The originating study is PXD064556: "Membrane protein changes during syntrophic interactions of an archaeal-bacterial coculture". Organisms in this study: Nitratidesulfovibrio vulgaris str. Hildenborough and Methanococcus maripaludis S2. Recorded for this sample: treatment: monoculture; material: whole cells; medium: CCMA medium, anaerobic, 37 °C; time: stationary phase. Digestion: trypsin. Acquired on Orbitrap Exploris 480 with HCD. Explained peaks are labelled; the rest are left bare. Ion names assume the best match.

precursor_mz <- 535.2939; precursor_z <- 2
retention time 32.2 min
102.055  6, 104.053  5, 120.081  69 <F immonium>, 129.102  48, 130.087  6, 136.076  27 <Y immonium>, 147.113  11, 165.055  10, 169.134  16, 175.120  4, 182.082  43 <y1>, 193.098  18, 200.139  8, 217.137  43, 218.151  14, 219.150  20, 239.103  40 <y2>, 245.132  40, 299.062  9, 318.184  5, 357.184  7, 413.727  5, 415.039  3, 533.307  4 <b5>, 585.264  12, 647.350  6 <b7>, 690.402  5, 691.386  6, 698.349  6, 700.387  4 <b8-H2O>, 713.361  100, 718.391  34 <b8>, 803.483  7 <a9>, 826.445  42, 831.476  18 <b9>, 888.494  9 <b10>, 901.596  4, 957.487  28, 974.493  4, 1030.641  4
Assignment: KGFSIGGALGY
Certainty: fairly high
Modified residues: none
Elemental formula: C50H76N12O14
Error: +12.0 ppm
Explained intensity: 35%
Bond coverage: 5 of 10
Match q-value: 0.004
Protein match: Large ribosomal subunit protein uL30 (rpl30, Q6LXD2)
Protein positions: 131-141
Taxon: Methanococcus maripaludis
Stretches of unproven order: K1-I5